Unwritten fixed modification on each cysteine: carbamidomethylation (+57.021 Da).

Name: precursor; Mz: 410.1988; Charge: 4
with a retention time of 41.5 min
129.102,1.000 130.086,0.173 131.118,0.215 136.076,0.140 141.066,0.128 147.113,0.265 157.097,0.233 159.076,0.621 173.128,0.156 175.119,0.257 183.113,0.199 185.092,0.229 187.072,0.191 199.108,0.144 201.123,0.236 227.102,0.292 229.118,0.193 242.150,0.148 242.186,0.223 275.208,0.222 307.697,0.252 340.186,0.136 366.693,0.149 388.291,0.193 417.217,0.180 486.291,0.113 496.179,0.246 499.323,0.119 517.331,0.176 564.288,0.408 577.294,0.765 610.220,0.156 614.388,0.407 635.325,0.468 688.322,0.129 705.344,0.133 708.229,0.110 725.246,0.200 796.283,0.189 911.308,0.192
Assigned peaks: 147.11 (y1 +K), 275.21 (y2 +K), 388.29 (y3 +L), 517.33 (y4 +E), 614.39 (y5 +P), 307.70 (y5++), 705.34 (y12++), 229.12 (b2 +LD), 129.10 (y1-H2O), 130.09 (y1-NH3), 499.32 (y4-H2O), 201.12 (a2), 340.19 (int(PEL)), 496.18 (int(DNHE))
Putative peptide: LDADNHENDPELKK
Estimated confidence: 90%
Mods: none
Elemental formula: C68H108N20O27
Explained intensity: 38%
Cleavages seen: 6 of 13
Observed mass: 1636.766 Da
Order taken from the database: L1-D2, A3-D9

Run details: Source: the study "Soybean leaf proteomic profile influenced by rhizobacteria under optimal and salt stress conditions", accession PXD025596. The sample was taken from Glycine max. Protease: trypsin. Instrument = Q Exactive HF.